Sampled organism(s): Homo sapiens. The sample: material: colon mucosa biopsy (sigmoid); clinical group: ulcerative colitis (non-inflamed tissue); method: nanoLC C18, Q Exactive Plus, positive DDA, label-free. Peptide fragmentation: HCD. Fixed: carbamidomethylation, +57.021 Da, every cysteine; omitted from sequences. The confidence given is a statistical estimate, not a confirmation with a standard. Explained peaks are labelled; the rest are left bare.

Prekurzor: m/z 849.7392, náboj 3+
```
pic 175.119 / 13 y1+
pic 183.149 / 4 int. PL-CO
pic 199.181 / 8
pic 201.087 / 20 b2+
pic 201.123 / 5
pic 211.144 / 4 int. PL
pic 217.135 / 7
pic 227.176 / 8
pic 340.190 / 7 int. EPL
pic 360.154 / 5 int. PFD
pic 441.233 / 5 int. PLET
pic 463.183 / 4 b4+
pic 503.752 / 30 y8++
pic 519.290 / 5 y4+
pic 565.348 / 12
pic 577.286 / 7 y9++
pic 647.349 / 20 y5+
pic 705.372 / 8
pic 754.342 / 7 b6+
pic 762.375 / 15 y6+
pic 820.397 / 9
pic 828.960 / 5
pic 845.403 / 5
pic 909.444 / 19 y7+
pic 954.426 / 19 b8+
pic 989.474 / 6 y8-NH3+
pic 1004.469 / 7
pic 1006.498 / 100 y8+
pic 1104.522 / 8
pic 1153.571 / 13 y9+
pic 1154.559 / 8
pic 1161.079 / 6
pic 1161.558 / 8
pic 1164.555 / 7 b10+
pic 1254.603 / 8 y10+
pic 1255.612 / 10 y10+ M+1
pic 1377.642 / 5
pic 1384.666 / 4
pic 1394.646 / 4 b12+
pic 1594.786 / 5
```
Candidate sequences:
1. AEFDYKAEPLETFPFDQSKER, 0.99
Calculated mass: 2546.1965 Da
Bond coverage: 13 of 20
Protein match: Sulfide:quinone oxidoreductase, mitochondrial (SQOR, Q9Y6N5)
Neutral mass: 2546.196 Da
Residues the ladder does not order: A1-E2, F3-D4, Y5-K6, A7-E8, P9-L10, S18-E20